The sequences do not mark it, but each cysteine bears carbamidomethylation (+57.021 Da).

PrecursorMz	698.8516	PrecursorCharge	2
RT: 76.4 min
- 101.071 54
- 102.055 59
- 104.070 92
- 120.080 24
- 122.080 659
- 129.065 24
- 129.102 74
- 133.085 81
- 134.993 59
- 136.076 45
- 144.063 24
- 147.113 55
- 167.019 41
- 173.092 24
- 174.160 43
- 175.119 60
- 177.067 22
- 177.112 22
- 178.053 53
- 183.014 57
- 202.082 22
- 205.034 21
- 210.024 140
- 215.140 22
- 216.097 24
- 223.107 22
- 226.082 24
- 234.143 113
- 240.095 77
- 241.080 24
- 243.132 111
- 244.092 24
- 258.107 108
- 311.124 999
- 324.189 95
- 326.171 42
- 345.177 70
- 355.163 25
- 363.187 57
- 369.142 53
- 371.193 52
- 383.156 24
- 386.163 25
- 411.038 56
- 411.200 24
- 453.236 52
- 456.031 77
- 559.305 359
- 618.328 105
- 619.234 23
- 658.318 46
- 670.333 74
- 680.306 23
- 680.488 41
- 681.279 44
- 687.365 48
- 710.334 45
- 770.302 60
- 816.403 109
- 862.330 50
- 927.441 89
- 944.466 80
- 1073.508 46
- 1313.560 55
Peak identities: imm. Q at 101.071; imm. E at 102.055; y1-H2O at 129.102; y1 at 147.113; y2 at 234.143; b3 at 324.189; internal PVE at 326.171; y3-H2O at 345.177; internal EQP at 355.163; y3 at 363.187; internal LEQ at 371.193; internal QEQ at 386.163; b4 at 453.236; y5 at 559.305; y6-NH3 at 670.333; y6 at 687.365; b6 at 710.334; y7 at 816.403; y8-NH3 at 927.441; y8 at 944.466; y9 at 1073.508
Putative peptide: (-17.03)-QVLEQEQPVESK [99%]
Mods: cyclisation to pyroglutamate on the N-terminus
Formula: C60H97N15O23
Calculated mass: 1395.6882 Da
Bond coverage: 8 of 11
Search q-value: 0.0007
Species: Vibrio cholerae
Observed mass: 1395.689 Da
Residues whose order the peaks leave open: Q1-L3, P8-V9

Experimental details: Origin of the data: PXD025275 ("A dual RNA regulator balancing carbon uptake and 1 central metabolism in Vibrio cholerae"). Sample origin: Vibrio cholerae O1 biovar El Tor str. N16961. Experimental condition: material: cell lysate immunoprecipitate; genotype: wild type with empty vector control; treatment: anti-FLAG pull-down; medium: LB; time: mid-log phase. The digest was prepared with trypsin. Acquisition: HCD on Q Exactive Plus.